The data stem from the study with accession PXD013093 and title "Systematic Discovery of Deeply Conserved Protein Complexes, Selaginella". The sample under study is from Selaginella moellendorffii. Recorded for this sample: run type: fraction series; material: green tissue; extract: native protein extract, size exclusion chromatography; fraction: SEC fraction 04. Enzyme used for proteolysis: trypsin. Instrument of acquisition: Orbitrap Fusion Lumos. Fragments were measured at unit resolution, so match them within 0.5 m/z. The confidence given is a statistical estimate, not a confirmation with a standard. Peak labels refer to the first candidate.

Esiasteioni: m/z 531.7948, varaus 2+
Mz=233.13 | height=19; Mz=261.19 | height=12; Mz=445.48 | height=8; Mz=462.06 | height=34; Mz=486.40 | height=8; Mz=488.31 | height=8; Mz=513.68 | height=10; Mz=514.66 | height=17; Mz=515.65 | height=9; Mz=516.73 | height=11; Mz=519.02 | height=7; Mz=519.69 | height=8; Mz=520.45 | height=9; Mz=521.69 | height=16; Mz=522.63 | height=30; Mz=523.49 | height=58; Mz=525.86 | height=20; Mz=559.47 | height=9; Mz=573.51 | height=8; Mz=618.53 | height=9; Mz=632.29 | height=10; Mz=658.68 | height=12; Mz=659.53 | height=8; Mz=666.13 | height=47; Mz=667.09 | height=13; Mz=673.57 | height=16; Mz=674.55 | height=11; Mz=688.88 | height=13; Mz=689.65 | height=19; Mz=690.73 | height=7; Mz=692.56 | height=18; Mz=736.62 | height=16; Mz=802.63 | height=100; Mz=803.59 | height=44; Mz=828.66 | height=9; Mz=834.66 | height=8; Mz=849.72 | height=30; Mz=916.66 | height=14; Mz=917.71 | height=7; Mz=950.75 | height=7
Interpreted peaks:
445.48 y4
673.57 y6 +DL
802.63 y7 +E
261.19 b2 +FL
618.53 b5 +EDL
916.66 b8 +QAV
233.13 a2
803.59 y7 M+1
917.71 b8 M+1
Peptide: FLEDLQAVK 0.95
Mods: none | Chemical formula: C49H79N11O15 | Calculated mass: 1061.5757 Da | Precursor error: -0.6 ppm | Intensity explained: 32% | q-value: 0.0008 | Observed mass: 1061.575 Da